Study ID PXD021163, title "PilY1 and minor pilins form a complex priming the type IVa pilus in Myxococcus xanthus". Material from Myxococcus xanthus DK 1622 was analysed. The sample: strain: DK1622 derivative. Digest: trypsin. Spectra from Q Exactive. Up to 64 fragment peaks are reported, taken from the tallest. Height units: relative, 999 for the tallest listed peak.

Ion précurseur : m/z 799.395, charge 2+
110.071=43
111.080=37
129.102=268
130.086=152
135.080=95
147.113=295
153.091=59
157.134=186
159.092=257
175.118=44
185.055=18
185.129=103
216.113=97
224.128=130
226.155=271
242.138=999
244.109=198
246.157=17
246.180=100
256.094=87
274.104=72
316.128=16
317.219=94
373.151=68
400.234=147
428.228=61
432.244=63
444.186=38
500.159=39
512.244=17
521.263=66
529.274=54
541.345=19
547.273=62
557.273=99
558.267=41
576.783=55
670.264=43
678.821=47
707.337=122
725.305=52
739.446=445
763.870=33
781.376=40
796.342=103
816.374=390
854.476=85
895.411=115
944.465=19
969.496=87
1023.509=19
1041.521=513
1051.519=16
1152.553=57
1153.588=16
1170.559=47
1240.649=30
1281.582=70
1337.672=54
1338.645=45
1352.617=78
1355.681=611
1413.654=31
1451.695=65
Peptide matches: {"ALGWEPKPGDDDAVK": "99%"}
Mods: none
Chemical formula: C71H108N18O24
Monoisotopic mass: 1596.7784 Da
Intensity explained: 56%
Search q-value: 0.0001
Protein: Aminopeptidase (MXAN_1197, Q1DD17)
Position in protein: 671-685
Protein's organism: Myxococcus xanthus
Observed mass: 1596.775 Da
Peaks accounted for:
147.113  y(1)
246.180  y(2)
317.219  y(3)
432.244  y(4)
547.273  y(5)
816.374  y(8)
944.465  y(9)
1041.521  y(10)
521.263  y(10)²⁺
1170.559  y(11)
678.821  y(12)²⁺
1413.654  y(13)
707.337  y(13)²⁺
763.870  y(14)²⁺
185.129  b(2)
428.228  b(4)
557.273  b(5)
1051.519  b(10)
1281.582  b(12)
1352.617  b(13)
1451.695  b(14)
129.102  y(1)-H2O
130.086  y(1)-NH3
1023.509  y(10)-H2O
1152.553  y(11)-H2O
576.783  y(11)-H2O²⁺
1338.645  y(12)-H2O
157.134  a(2)
400.234  a(4)
529.274  a(5)
216.113  int(GW-CO)
226.155  int(PK)
244.109  int(GW)
316.128  int(WE)
373.151  int(GWE)
500.159  int(PGDDD)
159.092  immonium W